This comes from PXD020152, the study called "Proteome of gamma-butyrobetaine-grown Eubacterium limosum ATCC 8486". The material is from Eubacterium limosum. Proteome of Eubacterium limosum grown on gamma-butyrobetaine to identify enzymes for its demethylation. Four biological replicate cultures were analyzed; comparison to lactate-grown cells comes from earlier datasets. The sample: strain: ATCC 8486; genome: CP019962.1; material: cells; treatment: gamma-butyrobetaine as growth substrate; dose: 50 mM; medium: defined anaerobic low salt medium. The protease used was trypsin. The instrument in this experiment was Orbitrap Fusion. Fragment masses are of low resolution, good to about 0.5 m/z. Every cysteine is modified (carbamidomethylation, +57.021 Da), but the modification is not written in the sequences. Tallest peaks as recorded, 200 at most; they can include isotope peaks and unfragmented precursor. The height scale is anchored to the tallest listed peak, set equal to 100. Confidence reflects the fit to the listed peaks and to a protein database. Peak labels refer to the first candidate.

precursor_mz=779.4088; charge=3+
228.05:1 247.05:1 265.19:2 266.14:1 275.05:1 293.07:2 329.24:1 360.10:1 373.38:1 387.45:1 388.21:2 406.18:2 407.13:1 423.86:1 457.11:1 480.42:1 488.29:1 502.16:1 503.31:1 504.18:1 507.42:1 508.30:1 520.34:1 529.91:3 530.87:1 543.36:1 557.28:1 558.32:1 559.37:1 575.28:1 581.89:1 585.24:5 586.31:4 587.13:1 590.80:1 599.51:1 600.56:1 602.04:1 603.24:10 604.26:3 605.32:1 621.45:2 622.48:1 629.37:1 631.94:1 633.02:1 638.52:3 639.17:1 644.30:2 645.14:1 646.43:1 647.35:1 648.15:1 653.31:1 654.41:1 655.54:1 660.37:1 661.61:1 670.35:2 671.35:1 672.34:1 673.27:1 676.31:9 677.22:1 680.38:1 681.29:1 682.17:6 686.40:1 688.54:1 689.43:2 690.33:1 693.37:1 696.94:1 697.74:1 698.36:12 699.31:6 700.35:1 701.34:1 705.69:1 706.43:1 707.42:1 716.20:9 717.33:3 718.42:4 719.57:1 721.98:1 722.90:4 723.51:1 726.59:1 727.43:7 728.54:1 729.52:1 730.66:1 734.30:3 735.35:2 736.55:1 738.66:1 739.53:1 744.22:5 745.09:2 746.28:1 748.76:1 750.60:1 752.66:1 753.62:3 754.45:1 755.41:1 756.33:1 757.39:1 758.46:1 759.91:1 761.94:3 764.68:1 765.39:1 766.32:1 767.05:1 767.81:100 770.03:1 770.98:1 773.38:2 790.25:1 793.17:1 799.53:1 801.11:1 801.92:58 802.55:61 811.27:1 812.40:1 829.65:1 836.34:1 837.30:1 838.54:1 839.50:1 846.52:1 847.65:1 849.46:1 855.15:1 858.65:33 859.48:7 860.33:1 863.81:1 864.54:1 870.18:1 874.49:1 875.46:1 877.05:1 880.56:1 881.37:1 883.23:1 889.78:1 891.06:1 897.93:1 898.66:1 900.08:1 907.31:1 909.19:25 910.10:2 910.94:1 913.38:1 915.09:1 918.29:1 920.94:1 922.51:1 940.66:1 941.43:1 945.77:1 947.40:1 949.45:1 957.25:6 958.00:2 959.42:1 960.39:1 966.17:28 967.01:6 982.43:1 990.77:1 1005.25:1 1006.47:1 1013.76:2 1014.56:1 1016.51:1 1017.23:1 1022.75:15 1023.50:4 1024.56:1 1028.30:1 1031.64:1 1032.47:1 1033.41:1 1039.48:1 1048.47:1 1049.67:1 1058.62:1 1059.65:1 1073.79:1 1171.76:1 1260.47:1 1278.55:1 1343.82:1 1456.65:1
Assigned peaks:
  603.24 y5
  718.42 y6 +D
  529.91 y9++ +VIK
  716.20 y12++ +CVL
  801.92 y14++ +GD
  858.65 y15++ +I
  909.19 y16++ +T
  966.17 y17++ +N
  1022.75 y18++ +L
  682.17 y18+++
  621.45 b5
  734.30 b6 +I
  585.24 y5-H2O
  676.31 y18-H2O+++
  388.21 b3-H2O
  622.48 b5 isotope
  719.57 y6 isotope
Possible peptides:
  EYLNTIGDCVLVIKDDDIIK [99%]
Calculated monoisotopic mass: 2335.1981 Da
Precursor error: +2.8 ppm
Matched intensity: 38%
Cleavages seen: 9 of 19
Precursor neutral mass: 2335.205 Da